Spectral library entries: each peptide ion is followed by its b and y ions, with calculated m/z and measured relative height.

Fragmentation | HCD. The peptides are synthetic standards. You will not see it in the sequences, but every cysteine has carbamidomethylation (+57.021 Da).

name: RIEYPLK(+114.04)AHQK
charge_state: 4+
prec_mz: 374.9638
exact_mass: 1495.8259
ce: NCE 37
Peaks
399.235:100 = b3+
270.192:28 = b2+
412.230:16 = y3+
483.267:15 = y4+
562.298:13 = b4+
725.405:13 = y5+
147.113:10 = y1+
838.489:8 = y6+
275.171:7 = y2+
468.275:7 = y7++
$$$$

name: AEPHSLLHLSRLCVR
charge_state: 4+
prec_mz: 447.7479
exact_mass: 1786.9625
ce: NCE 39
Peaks
677.393:100 = y11++
175.119:62 = y1+
452.263:58 = y7++
677.883:52 = b12++
520.793:48 = y8++
577.335:29 = y9++
633.877:26 = y10++
201.087:16 = b2+
395.721:16 = y6++
745.922:14 = y12++
347.531:12 = y8+++
497.617:12 = y12+++
547.302:10 = y4+
434.218:6 = y3+
274.187:4 = y2+
298.140:3 = b3+
703.403:3 = y5+
748.399:3 = b7+
790.435:3 = y6+
$$$$

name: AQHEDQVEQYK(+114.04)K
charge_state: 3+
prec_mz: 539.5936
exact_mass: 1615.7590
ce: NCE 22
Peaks
809.415:100 = y5+
680.373:92 = y4+
709.290:86 = b6+
552.314:62 = y3+
808.358:58 = b7+
469.204:57 = b8++
404.683:52 = b7++
533.233:28 = b9++
355.149:27 = b6++
937.401:22 = b8+
389.251:18 = y2+
340.690:13 = y4++
735.834:12 = b11++
147.113:11 = y1+
454.745:11 = y6++
581.231:11 = b5+
908.484:11 = y6+
200.103:9 = b2+
337.162:6 = b3+
518.775:6 = y7++
614.765:5 = b10++
1065.460:5 = b9+
276.661:3 = y3++
466.204:3 = b4+
$$$$

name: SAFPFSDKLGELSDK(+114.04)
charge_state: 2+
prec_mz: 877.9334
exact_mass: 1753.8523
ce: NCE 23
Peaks
725.365:100 = y12++
798.899:35 = y13++
1449.722:16 = y12+
463.215:13 = y3+
261.156:11 = y1+
1292.652:10 = b12+
576.299:8 = y4+
306.145:7 = b3+
376.183:7 = y2+
762.363:6 = y6+
993.504:6 = b9+
1494.711:6 = b14+
1179.568:5 = b11+
1205.601:5 = y10+
1379.684:5 = b13+
875.447:4 = y7+
1003.542:3 = y8+
1118.569:3 = y9+
1352.669:3 = y11+
403.198:2 = b4+
550.266:2 = b5+
752.325:2 = b7+
880.420:2 = b8+
1050.526:2 = b10+
159.076:1 = b2+
637.298:1 = b6+
676.838:1 = y11++
705.341:1 = y5+
$$$$

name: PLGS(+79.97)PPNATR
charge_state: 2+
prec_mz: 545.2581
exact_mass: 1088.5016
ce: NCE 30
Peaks
655.352:100 = y6+
211.144:25 = b2+
879.372:21 = y8+
175.119:12 = y1+
558.299:9 = y5+
992.456:8 = y9+
268.166:7 = b3+
435.164:6 = b4+
328.180:5 = y6++
347.204:3 = y3+
461.247:3 = y4+
276.167:2 = y2+
$$$$

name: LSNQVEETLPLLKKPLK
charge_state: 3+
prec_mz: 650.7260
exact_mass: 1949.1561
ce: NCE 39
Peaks
357.250:100 = y3+
936.660:89 = y8+
485.345:49 = y4+
468.834:42 = y8++
201.123:41 = b2+
147.113:37 = y1+
726.524:31 = y6+
613.440:25 = y5+
443.225:16 = b4+
260.197:14 = y2+
839.608:12 = y7+
1049.745:10 = y9+
1408.877:10 = y12+
315.166:8 = b3+
542.293:7 = b5+
1150.792:7 = y10+
704.942:6 = y12++
1279.835:5 = y11+
420.307:4 = y7++
1507.946:4 = y13+
525.376:3 = y9++
671.336:3 = b6+
640.421:2 = y11++
$$$$

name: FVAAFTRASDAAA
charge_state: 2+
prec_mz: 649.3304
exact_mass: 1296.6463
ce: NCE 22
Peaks
1051.517:100 = y11+
569.288:92 = b11++
247.144:86 = b2+
604.807:56 = b12++
318.181:41 = b3+
533.769:38 = b10++
909.442:38 = y9+
161.092:27 = y2+
980.480:27 = y10+
762.374:26 = y8+
1137.569:26 = b11+
389.218:24 = b4+
1066.532:12 = b10+
536.287:10 = b5+
951.505:10 = b9+
661.326:9 = y7+
526.262:8 = y11++
793.436:7 = b7+
864.473:7 = b8+
232.129:6 = y3+
347.156:6 = y4+
434.188:4 = y5+
505.225:4 = y6+
637.334:3 = b6+
575.796:2 = y12++
1150.585:2 = y12+
1208.606:2 = b12+
476.256:1 = b9++
$$$$